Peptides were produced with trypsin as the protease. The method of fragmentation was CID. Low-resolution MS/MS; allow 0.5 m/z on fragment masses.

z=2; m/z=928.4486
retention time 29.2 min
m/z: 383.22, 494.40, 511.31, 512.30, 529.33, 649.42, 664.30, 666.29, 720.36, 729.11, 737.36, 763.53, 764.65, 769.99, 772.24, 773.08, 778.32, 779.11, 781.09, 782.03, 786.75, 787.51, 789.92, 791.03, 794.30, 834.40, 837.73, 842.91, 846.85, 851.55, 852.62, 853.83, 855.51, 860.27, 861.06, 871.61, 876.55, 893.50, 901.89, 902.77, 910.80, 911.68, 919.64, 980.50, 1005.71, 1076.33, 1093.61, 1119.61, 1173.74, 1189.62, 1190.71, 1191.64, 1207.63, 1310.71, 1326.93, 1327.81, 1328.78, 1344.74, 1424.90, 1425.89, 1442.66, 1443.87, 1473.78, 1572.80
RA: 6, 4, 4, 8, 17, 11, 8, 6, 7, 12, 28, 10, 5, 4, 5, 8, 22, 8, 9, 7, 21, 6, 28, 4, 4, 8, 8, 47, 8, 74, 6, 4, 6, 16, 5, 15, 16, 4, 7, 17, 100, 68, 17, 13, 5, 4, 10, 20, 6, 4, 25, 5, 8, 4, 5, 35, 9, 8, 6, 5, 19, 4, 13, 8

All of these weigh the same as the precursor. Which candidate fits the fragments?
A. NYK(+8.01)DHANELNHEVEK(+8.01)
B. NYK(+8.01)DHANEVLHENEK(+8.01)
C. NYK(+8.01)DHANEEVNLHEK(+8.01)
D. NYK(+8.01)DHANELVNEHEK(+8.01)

Selected: A, NYK(+8.01)DHANELNHEVEK(+8.01). Counting the matched b and y ions gives 24 for A, 16 for B, 16 for C and 18 for D.

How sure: 99%
Fragment annotation: 383.22 [y3], 511.31 [b4-H2O], 512.30 [b4-NH3 or y4], 529.33 [b4], 649.42 [y5], 666.29 [b5], 720.36 [b6-NH3], 737.36 [b6], 763.53 [y6], 764.65 [y6 isotope], 781.09 [y13-H2O++], 789.92 [y13++], 834.40 [b7-NH3], 851.55 [b7], 852.62 [b7 isotope], 871.61 [y14++], 876.55 [y7], 919.64 [prec-H2O++], 980.50 [b8], 1005.71 [y8], 1093.61 [b9], 1119.61 [y9], 1173.74 [y10-NH3], 1189.62 [b10-H2O], 1190.71 [y10], 1191.64 [y10 isotope], 1207.63 [b10], 1310.71 [y11-NH3], 1327.81 [y11], 1328.78 [y11 isotope], 1344.74 [b11], 1442.66 [y12], 1473.78 [b12], 1572.80 [b13]